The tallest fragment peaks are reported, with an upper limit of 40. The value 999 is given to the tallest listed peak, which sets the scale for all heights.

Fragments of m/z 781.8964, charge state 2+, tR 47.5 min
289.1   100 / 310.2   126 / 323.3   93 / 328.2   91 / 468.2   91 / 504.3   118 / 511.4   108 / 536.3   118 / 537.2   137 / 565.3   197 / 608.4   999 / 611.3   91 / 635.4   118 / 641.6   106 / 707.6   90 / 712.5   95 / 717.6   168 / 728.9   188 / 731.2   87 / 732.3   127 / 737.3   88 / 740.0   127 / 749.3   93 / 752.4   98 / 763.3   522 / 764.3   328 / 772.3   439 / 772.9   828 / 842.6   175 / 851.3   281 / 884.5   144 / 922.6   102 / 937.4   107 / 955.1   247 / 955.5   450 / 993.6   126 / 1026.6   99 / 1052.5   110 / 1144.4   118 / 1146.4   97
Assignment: AGGAALEAAGDAPPPAAR, good, 90%
PTMs: none | Formula: C66H107N21O23 | Matched intensity: 47% | Cleavages seen: 7 of 17 | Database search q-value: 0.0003 | Protein: GAE domain-containing protein (AB1Y20_019875, A0AB34JS33) | Position in protein: 121-138 | Species: Prymnesium parvum | Residues the ladder does not order: A1-A5, L6-E7, G10-D11, P14-R18
Annotation: y6 608.4, prec-H2O^2+ 772.9, b12 955.5, y9 851.3, b11 884.5, b5-H2O 310.2, y11 993.6, b13 1052.5, y5 511.4, b12-H2O 937.4, b8 641.6, y10 922.6, b9 712.5, b5 328.2

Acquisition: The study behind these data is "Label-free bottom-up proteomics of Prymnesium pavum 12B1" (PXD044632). The sample material stems from Prymnesium parvum. Experimental condition: strain: 12B1; material: lyophilized cell pellet; extract: tryptic peptides (urea/SDS lysate). Proteins were proteolysed with trypsin. Run on Orbitrap Fusion, fragmented with CID. Fragments were measured at unit resolution, so match them within 0.5 m/z.